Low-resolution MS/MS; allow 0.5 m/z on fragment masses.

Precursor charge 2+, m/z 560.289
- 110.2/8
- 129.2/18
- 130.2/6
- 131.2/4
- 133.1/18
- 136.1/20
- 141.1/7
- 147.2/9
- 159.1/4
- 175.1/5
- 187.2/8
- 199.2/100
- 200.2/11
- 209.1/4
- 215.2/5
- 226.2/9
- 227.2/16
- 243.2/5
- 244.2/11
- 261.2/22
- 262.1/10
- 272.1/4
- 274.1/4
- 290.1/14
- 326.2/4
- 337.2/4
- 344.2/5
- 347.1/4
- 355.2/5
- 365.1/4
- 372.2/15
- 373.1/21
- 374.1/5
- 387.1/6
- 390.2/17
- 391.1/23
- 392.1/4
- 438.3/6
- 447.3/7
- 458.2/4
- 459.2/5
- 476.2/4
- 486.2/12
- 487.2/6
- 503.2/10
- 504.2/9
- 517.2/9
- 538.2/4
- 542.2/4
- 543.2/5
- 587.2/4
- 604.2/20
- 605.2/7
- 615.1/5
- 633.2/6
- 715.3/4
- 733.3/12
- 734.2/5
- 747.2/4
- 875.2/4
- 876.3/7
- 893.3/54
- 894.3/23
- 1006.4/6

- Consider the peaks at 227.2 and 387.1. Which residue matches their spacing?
  Peak-to-peak difference 159.9; matches cysteine (C) with carbamidomethylation, residue mass 160.0.

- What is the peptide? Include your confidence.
  1. LIC[Carbamidomethyl]ETIENK, 99%

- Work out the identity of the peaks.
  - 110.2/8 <?>
- 129.2/18 <y1-H2O>
- 130.2/6 <?>
- 131.2/4 <?>
- 133.1/18 <?>
- 136.1/20 <?>
- 141.1/7 <?>
- 147.2/9 <y1>
- 159.1/4 <?>
- 175.1/5 <?>
- 187.2/8 <?>
- 199.2/100 <a2>
- 200.2/11 <?>
- 209.1/4 <b2-H2O>
- 215.2/5 <?>
- 226.2/9 <?>
- 227.2/16 <b2>
- 243.2/5 <?>
- 244.2/11 <y2-NH3>
- 261.2/22 <y2>
- 262.1/10 <?>
- 272.1/4 <?>
- 274.1/4 <?>
- 290.1/14 <?>
- 326.2/4 <?>
- 337.2/4 <?>
- 344.2/5 <?>
- 347.1/4 <?>
- 355.2/5 <?>
- 365.1/4 <?>
- 372.2/15 <y3-H2O>
- 373.1/21 <y3-NH3>
- 374.1/5 <y3-NH3 isotope>
- 387.1/6 <b3>
- 390.2/17 <y3>
- 391.1/23 <?>
- 392.1/4 <?>
- 438.3/6 <?>
- 447.3/7 <y7^2>
- 458.2/4 <?>
- 459.2/5 <?>
- 476.2/4 <?>
- 486.2/12 <y4-NH3>
- 487.2/6 <?>
- 503.2/10 <y4>
- 504.2/9 <?>
- 517.2/9 <?>
- 538.2/4 <?>
- 542.2/4 <?>
- 543.2/5 <?>
- 587.2/4 <y5-NH3>
- 604.2/20 <y5>
- 605.2/7 <y5 isotope>
- 615.1/5 <?>
- 633.2/6 <?>
- 715.3/4 <y6-H2O>
- 733.3/12 <y6>
- 734.2/5 <y6 isotope>
- 747.2/4 <?>
- 875.2/4 <?>
- 876.3/7 <y7-NH3>
- 893.3/54 <y7>
- 894.3/23 <y7 isotope>
- 1006.4/6 <y8>

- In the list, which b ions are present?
  b2 and b3.

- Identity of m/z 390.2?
  mz=390.2; ion=y3; description=the last 3 residues (ENK), charge 1+

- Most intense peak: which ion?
  Ion a2 is the peak at m/z 199.2: the first 2 residues (LI), charge 1+, minus CO.

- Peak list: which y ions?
  y1, y2, y3, y4, y5, y6, y7 and y8.